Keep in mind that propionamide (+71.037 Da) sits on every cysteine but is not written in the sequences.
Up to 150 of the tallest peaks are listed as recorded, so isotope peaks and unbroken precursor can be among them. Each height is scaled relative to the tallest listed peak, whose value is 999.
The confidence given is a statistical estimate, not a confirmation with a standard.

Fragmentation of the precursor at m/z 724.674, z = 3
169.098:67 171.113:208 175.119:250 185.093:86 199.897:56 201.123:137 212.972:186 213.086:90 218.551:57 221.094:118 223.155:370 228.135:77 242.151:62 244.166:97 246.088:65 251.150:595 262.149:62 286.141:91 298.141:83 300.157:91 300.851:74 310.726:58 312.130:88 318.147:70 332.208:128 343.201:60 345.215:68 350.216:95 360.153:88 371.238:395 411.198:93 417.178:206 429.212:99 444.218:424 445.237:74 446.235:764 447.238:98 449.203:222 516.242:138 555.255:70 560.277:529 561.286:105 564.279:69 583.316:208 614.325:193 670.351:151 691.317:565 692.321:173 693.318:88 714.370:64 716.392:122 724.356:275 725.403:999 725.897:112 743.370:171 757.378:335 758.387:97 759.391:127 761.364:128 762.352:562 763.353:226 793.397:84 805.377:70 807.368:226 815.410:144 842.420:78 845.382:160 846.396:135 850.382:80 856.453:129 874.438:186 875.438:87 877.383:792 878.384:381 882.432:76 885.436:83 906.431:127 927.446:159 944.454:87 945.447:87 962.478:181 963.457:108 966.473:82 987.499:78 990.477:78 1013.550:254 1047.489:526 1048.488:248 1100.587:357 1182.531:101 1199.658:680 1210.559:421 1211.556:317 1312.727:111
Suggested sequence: ETFGVNNTVYGIDAMNPSSR [high]
Elemental formula: C92H142N26O33S
Theoretical neutral mass: 2170.9953 Da
Bond coverage: 10 of 19
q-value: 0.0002
Observed mass: 2171.000 Da
Residues whose order the peaks leave open: E1-N7, T8-V9, D13-A14, P17-S18
Annotation:
175.119	y1+
213.086	b2-H2O+
262.149	y2+
286.141	GID internal
300.157	IDA internal
360.153	b3-H2O+
417.178	b4-H2O+
429.212	y4-NH3+
446.235	y4+
447.238	y4+ iso1
449.203	YGID internal
516.242	b5-H2O+
560.277	y5+
691.317	y6+
692.321	y6+ iso1
693.318	y6+ iso2
762.352	b7+
763.353	b7+ iso1
845.382	b8-H2O+
877.383	y8+
878.384	y8+ iso1
944.454	b9-H2O+
945.447	b9-NH3+
990.477	y9+
1047.489	y10+
1048.488	y10+ iso1
1182.531	b11+
1210.559	y11+
1211.556	y11+ iso1

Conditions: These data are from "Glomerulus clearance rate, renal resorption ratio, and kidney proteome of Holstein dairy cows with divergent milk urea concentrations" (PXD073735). The sample was prepared from Bos taurus. The peptides result from digestion with trypsin. These spectra were measured on Q Exactive HF.